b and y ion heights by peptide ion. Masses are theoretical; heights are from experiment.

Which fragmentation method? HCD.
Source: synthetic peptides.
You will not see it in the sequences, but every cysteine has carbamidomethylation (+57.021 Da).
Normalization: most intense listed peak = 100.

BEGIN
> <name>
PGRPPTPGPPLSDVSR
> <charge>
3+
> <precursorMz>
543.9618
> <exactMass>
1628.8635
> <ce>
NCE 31
Product m/z	Height	annotation
155.0815	25.0	b2
175.1190	32.8	y1
303.6715	23.1	b6(2+)
311.1826	11.1	b3
352.1979	11.6	b7(2+)
361.2194	14.6	y3
380.7086	35.4	b8(2+)
387.2112	18.2	y7(2+)
429.2350	38.9	b9(2+)
435.7376	100.0	y8(2+)
464.2484	8.0	y9(2+)
477.7614	13.7	b10(2+)
512.7747	40.6	y10(2+)
563.2784	27.0	y5
606.3358	43.1	b6
660.3513	22.8	y13(2+)
676.3624	25.4	y6
703.3886	12.0	b7
760.4100	75.0	b8
766.9126	57.7	y15(2+)
773.4152	99.4	y7
870.4680	16.4	y8
927.4894	18.7	y9
END

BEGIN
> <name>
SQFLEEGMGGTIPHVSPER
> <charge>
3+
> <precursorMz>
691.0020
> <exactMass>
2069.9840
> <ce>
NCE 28
Product m/z	Height	annotation
175.1190	6.6	y1
216.0979	90.5	b2
362.6905	3.1	y6(2+)
363.1663	47.6	b3
401.2143	11.1	y3
411.2169	23.9	y7(2+)
467.7589	4.6	y8(2+)
476.2504	8.7	b4
488.2463	33.1	y4
546.7935	3.8	y10(2+)
575.3042	23.5	y11(2+)
587.3148	9.4	y5
605.2930	5.1	b5
640.8244	11.3	y12(2+)
669.3351	47.6	y13(2+)
724.3737	6.1	y6
733.8564	39.4	y14(2+)
791.3570	2.6	b7
798.3777	56.9	y15(2+)
821.4265	100.0	y7
854.9198	35.6	y16(2+)
928.4540	45.9	y17(2+)
934.5105	8.3	y8
1035.5582	4.6	y9
1092.5796	5.8	y10
1149.6011	14.9	y11
1337.6631	4.6	y13
1466.7057	1.3	y14
END

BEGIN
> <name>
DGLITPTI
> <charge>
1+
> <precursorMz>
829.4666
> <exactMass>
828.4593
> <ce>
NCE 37
Product m/z	Height	annotation
132.1019	7.0	y1
173.0557	8.0	b2
233.1496	86.6	y2
286.1397	94.9	b3
330.2024	100.0	y3
399.2238	7.4	b4
431.2500	25.6	y4
500.2715	4.0	b5
END

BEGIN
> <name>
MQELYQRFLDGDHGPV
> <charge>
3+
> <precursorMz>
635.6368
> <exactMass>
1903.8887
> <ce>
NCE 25
Product m/z	Height	annotation
215.1390	12.6	y2
260.1064	32.9	b2
272.1605	8.1	y3
389.1489	12.9	b3
409.2194	4.2	y4
475.2317	0.9	b7(2+)
502.2330	5.5	b4
548.7659	1.4	b8(2+)
556.7778	4.9	y10(2+)
581.2678	10.0	y6
605.3079	1.0	b9(2+)
620.8071	9.3	y11(2+)
662.8214	1.1	b10(2+)
696.2947	8.4	y7
702.3387	28.6	y12(2+)
758.8808	29.1	y13(2+)
809.3788	2.7	y8
823.4021	100.0	y14(2+)
845.8857	4.1	b14(2+)
887.4314	25.9	y15(2+)
949.4560	0.7	b7
956.4472	1.3	y9
END

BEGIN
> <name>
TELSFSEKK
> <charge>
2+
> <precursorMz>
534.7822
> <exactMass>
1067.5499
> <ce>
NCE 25
Product m/z	Height	annotation
147.1128	6.5	y1
231.0975	100.0	b2
275.2078	15.7	y2
319.6790	0.2	y5(2+)
344.1816	14.6	b3
363.1951	0.7	y6(2+)
404.2504	1.7	y3
419.7371	26.0	y7(2+)
431.2137	4.6	b4
461.7295	0.2	b8(2+)
484.2584	11.2	y8(2+)
491.2824	8.9	y4
578.2820	0.9	b5
638.3508	16.2	y5
665.3141	0.7	b6
725.3828	53.7	y6
794.3567	2.5	b7
838.4669	87.6	y7
922.4517	1.3	b8
967.5095	3.1	y8
END

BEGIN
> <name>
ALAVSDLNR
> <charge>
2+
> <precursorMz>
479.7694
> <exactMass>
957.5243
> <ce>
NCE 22
Product m/z	Height	annotation
175.1190	1.0	y1
185.1284	50.3	b2
256.1656	46.5	b3
289.1619	2.5	y2
352.1903	2.2	y6(2+)
355.2340	16.0	b4
387.7089	10.5	y7(2+)
402.2459	4.8	y3
442.2660	2.9	b5
444.2509	5.5	y8(2+)
517.2729	11.4	y4
557.2930	1.0	b6
604.3049	89.1	y5
670.3770	0.7	b7
703.3734	44.7	y6
774.4105	100.0	y7
784.4199	0.3	b8
887.4945	0.4	y8
END

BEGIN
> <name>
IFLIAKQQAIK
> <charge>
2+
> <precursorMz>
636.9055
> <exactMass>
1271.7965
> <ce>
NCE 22
Product m/z	Height	annotation
147.1128	30.4	y1
260.1969	13.3	y2
261.1598	63.4	b2
331.2340	8.5	y3
374.2438	64.9	b3
393.7452	3.3	y7(2+)
450.2873	18.6	y8(2+)
471.7922	1.8	b8(2+)
487.3279	19.5	b4
506.8293	100.0	y9(2+)
558.3650	13.1	b5
563.8528	4.2	b10(2+)
580.3635	48.4	y10(2+)
587.3511	26.0	y5
686.4600	4.6	b6
715.4461	40.1	y6
786.4832	79.3	y7
814.5186	5.2	b7
899.5673	49.4	y8
942.5771	5.0	b8
1012.6514	35.1	y9
1013.6143	29.0	b9
1126.6982	29.7	b10
END

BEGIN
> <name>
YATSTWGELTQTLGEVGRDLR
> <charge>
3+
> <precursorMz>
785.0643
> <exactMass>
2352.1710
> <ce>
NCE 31
Product m/z	Height	annotation
175.1190	15.5	y1
235.1077	44.2	b2
288.2030	55.4	y2
336.1554	16.1	b3
358.2141	2.4	y6(2+)
622.3413	3.7	y11(2+)
672.8651	11.4	y12(2+)
729.4072	16.6	y13(2+)
793.9285	12.9	y14(2+)
822.4392	100.0	y15(2+)
844.4636	3.5	y7
915.4789	95.0	y16(2+)
966.0027	40.1	y17(2+)
1009.5187	38.4	y18(2+)
1060.0426	48.6	y19(2+)
1095.5612	12.4	y20(2+)
END